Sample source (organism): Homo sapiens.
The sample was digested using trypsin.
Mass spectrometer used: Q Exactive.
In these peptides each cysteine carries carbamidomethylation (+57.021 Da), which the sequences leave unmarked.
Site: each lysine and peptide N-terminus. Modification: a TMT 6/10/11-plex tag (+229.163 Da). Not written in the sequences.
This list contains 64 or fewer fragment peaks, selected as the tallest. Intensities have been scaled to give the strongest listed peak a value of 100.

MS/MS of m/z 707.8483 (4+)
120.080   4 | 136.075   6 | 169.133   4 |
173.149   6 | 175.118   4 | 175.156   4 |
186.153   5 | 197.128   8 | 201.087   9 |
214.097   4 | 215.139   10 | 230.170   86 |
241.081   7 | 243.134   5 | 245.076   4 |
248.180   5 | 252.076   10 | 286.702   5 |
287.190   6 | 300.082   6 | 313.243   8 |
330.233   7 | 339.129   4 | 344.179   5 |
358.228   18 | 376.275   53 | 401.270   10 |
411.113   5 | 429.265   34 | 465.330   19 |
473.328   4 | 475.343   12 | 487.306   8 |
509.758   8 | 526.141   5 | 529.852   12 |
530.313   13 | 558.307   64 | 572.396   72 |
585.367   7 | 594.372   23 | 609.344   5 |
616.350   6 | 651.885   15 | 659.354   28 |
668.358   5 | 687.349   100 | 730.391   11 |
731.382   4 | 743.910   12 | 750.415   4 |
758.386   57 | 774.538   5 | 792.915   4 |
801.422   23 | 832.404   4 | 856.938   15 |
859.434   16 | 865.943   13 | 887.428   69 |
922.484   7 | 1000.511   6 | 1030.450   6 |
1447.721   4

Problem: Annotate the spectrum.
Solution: 376.275 y1 +K, 475.343 y2 +V, 572.396 y3 +P, 286.702 y3(2+), 465.330 y4(2+) +K, 529.852 y5(2+) +E, 594.372 y6(2+) +E, 651.885 y7(2+) +D, 287.190 b1 +G, 358.228 b2 +A, 429.265 b3 +A, 558.307 b4 +E, 687.349 b5 +E, 758.386 b6 +A, 887.428 b7 +E, 1000.511 b8 +L, 585.367 y6-18(2+), 743.910 y9-98(2+), 801.422 y10-98(2+), 865.943 y11-98(2+), 922.484 y12-98(2+), 330.233 a2, 401.270 a3, 530.313 a4, 659.354 a5, 730.391 a6, 859.434 a7, 169.133 internal-PV-28, 197.128 internal-PV, 201.087 internal-AE, 215.139 internal-EL-28, 243.134 internal-EL, 245.076 internal-ED, 487.306 internal-EK, 616.350 internal-EEK, 230.170 cleaved tag

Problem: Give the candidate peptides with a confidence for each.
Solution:
  GAAEEAELEDS(+79.97)DDEEKPVK - 0.99

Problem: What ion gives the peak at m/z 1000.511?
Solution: Ion b8 is the peak at m/z 1000.511: the first 8 residues (GAAEEAEL), charge 1+.

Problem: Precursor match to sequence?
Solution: Calculated m/z: 707.8478; error: +0.7 ppm.

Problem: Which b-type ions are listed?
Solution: b1, b2, b3, b4, b5, b6, b7 and b8.